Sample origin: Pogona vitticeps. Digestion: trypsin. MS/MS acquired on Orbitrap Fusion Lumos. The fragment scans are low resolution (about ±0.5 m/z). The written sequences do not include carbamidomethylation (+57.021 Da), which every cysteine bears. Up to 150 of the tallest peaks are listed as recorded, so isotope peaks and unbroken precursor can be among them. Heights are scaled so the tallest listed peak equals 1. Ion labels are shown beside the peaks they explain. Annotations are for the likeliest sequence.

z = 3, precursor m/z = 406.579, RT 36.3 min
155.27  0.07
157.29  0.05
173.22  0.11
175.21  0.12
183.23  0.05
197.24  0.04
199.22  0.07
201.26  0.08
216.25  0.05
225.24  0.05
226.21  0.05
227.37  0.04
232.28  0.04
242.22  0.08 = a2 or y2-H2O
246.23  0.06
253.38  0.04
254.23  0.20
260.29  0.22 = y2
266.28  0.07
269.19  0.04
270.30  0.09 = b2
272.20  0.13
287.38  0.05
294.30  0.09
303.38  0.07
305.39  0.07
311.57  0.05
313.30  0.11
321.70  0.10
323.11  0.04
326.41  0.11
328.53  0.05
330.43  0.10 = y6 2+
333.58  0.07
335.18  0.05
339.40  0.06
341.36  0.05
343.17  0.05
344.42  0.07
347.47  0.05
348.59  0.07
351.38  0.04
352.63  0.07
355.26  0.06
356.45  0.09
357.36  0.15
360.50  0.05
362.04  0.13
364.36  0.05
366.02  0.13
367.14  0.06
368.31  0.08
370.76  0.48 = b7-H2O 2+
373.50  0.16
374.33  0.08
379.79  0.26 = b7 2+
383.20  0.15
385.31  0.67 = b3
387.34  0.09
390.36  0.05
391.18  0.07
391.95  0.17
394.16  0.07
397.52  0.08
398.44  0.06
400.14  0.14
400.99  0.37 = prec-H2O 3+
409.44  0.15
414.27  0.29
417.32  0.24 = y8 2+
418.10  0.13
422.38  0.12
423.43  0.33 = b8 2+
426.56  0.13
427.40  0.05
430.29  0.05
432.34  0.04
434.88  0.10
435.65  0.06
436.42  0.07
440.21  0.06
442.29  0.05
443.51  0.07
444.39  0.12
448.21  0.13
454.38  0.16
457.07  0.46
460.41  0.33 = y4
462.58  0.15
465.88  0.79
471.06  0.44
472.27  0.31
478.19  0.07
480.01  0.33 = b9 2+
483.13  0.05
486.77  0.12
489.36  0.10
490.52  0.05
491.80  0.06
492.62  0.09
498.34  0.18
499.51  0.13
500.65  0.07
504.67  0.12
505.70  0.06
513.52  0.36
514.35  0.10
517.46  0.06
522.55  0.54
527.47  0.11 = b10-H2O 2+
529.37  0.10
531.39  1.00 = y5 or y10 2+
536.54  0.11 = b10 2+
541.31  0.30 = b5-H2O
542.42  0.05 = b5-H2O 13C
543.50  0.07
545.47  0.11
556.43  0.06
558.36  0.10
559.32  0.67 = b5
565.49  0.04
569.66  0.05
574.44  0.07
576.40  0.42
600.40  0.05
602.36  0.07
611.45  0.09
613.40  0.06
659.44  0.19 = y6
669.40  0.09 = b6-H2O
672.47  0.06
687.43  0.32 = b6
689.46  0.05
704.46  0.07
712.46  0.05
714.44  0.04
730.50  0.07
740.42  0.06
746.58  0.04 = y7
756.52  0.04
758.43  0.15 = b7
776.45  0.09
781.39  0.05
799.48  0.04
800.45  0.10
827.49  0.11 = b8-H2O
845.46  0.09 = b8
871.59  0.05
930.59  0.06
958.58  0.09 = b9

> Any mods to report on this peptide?
No modification to report.

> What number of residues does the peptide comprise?
Length: 11 residues.

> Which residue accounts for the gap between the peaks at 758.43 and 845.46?
gap=87.03; residue=serine (S); residue mass=87.03

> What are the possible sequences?
RIDSSKASLLK (confident)